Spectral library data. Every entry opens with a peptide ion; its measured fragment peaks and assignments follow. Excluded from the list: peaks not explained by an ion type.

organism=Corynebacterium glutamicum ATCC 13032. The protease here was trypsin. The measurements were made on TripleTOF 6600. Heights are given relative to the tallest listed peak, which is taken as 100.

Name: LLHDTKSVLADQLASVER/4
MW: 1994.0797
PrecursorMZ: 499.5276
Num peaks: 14
110.073 22 immonium H
199.181 14 a2+
286.154 20 y2-H2O+
304.167 12 y2+
346.197 12 b6-NH3++
364.238 26 b3+
403.232 10 y3+
479.266 14 b4+
490.261 100 y4+
561.298 84 y5+
580.303 21 b5+
656.372 8 y6-H2O+
674.387 17 y6+
894.487 8 b8+
Estimated probability: 99%

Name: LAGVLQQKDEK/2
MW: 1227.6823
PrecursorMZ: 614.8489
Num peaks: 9
129.103 97 y1-H2O+
185.129 100 b2+
242.154 40 b3+
444.737 16 y7++
519.277 52 y4+
629.320 16 y5-H2O+
630.315 23 y5-NH3+
888.494 27 y7+
1115.604 11 y10+
Estimated probability: 98%